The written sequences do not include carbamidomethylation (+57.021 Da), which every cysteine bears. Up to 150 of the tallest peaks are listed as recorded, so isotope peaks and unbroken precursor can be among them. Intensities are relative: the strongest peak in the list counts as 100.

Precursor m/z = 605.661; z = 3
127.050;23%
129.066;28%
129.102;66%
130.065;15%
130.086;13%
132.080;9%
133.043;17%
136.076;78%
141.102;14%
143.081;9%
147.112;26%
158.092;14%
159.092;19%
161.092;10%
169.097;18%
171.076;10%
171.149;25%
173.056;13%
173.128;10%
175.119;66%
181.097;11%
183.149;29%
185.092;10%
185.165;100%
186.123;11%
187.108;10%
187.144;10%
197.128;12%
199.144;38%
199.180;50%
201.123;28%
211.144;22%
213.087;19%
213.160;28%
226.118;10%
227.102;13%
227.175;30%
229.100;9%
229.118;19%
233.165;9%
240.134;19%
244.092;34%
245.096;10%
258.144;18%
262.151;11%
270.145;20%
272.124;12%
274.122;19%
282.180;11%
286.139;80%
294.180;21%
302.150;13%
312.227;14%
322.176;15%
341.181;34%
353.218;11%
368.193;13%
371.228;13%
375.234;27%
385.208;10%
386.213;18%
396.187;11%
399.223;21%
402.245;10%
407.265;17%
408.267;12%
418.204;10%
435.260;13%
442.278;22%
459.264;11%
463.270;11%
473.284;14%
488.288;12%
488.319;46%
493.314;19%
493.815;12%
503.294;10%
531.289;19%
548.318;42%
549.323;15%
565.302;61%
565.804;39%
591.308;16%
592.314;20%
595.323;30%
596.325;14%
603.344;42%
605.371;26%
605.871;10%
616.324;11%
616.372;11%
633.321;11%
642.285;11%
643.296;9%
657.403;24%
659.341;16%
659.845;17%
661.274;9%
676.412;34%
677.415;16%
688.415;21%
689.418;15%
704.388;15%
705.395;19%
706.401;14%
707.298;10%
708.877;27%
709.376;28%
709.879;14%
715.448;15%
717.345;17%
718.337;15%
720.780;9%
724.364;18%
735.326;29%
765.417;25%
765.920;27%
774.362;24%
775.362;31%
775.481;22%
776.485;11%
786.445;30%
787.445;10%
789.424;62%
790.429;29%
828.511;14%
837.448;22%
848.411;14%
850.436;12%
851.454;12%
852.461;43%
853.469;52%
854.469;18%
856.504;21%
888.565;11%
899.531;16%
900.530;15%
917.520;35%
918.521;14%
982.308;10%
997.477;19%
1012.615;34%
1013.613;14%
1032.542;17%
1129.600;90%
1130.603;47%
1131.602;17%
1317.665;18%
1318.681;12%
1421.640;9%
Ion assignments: 158.092 y1-NH3, 159.092 immonium W, 173.056 b2, 175.119 y1, 258.144 a3, 262.151 y2, 286.139 b3, 341.181 PDK internal, 371.228 a4, 375.234 y3, 385.208 VSTP internal, 386.213 y6-H2O 2+, 399.223 b4, 459.264 y7 2+, 488.319 y4, 565.302 y9 2+, 565.804 y9 2+ isotope, 603.344 y5, 642.285 PDKWD internal, 659.341 y11 2+, 659.845 y11 2+ isotope, 708.877 y12 2+, 709.376 y12 2+ isotope, 709.879 y12 2+ 2nd isotope, 765.417 y13 2+, 765.920 y13 2+ isotope, 789.424 y6, 790.429 y6 isotope, 917.520 y7, 918.521 y7 isotope, 1032.542 y8, 1129.600 y9, 1130.603 y9 isotope, 1131.602 y9 2nd isotope
Plausible peptides:
* GDIIVSTPDKWDILSR (prob. 99%)
PTMs: none | Calculated monoisotopic mass: 1813.9574 Da | Cleavages seen: 13 of 15 | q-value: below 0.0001 | From protein: U5 small nuclear ribonucleoprotein 200 kDa helicase (snrnp200, A0A8C4EB94) | Protein positions: 1420-1435 | Taxon: Dicentrarchus labrax

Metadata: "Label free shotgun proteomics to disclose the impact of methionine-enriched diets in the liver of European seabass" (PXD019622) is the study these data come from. The sample material stems from Dicentrarchus labrax. The proteins were cleaved with trypsin. Mass spectrometer used: Q Exactive.